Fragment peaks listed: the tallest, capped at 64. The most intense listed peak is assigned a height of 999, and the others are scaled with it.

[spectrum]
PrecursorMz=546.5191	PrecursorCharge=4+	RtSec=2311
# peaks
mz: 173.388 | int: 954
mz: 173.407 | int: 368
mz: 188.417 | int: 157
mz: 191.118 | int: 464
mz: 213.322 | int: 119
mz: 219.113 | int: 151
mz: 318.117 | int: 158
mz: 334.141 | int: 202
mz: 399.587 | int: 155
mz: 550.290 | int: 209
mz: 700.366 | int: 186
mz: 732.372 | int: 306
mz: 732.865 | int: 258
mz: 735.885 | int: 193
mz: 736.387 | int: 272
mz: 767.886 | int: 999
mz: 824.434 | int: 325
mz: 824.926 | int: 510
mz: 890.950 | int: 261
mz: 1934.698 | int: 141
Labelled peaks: y13++ 732.37 | y14++ 767.89 | y15++ 824.43 | b2 219.11 | b3 334.14 | y13-CH4SO++ 700.37 | y14-CH4SO++ 735.89 | a2 191.12 | y14-CH4SO++ isotope 736.39
Possible peptides:
#1 AFDAMLAGLAEHLAFHHGM[Oxidation]K	0.90
Calculated monoisotopic mass: 2182.0452 Da; Error: +1.0 ppm; Species: Ferrimicrobium acidiphilum

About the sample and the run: Origin (species): Ferrimicrobium acidiphilum DSM 19497. Conditions of this sample: run type: fraction series; strain: DSM 19497; material: cells; fraction: basic reverse phase fraction 07. Proteins were cut into peptides with trypsin. Mass spectrometer: Orbitrap Fusion. Fragmentation method: HCD.